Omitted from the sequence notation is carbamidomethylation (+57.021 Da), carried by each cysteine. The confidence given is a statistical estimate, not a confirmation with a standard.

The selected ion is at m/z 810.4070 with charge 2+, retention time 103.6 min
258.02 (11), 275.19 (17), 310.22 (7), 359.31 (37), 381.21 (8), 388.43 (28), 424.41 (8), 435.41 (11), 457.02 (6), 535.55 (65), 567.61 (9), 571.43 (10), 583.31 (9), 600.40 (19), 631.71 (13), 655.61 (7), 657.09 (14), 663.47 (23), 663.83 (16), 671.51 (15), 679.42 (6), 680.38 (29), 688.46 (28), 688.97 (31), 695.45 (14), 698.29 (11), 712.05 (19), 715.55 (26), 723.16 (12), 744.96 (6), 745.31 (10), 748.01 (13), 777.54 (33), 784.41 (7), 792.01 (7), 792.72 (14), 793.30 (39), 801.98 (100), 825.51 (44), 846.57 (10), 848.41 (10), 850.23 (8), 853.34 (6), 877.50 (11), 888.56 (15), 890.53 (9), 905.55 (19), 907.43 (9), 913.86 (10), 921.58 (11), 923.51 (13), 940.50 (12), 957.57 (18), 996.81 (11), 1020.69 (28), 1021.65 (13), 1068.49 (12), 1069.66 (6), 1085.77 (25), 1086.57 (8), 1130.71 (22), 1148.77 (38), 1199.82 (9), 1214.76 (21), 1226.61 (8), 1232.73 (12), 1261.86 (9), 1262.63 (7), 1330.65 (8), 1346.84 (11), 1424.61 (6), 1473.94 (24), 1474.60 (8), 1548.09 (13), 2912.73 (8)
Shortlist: {"MLNLQDQNQFLQK": "99%"}
Chemical formula: C70H114N20O22S
Monoisotopic mass: 1618.8137 Da
Precursor error: -8.8 ppm
Share of listed intensity explained: 51%
Backbone bonds with an ion: 12 of 12
Source protein: Phasin family protein (dnl_32750, A0A975B8S2)
Organism: Desulfonema limicola
Order not fixed by the main ion series: none
Ions assigned: 275.19 [y_2], 388.43 [y_3], 535.55 [y_4], 663.47 [y_5], 777.54 [y_6], 905.55 [y_7], 1020.69 [y_8], 1148.77 [y_9], 1261.86 [y_10], 631.71 [y_10^2+], 688.46 [y_11^2+], 745.31 [y_12^2+], 359.31 [b_3], 600.40 [b_5], 715.55 [b_6], 957.57 [b_8], 1085.77 [b_9], 1232.73 [b_10], 1473.94 [b_12], 888.56 [y_7-NH3], 1130.71 [y_9-H2O], 679.42 [y_11-H2O^2+], 583.31 [b_5-NH3], 825.51 [b_7-H2O], 940.50 [b_8-NH3], 1068.49 [b_9-NH3], 1214.76 [b_10-H2O], 1021.65 [y_8 isotope], 1069.66 [b_9-NH3 isotope], 1086.57 [b_9 isotope]

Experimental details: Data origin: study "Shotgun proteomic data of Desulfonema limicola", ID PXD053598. Sample from Desulfonema limicola str. Jadebusen. Recorded for this sample: strain: Jadebusen; material: cells; extract: whole-cell urea/thiourea lysate, tryptic in-solution digest (shotgun). The protein sample was treated with trypsin for digestion. The instrument used was Bruker Daltonics amaZon series. The fragment scans are low resolution (about ±0.5 m/z).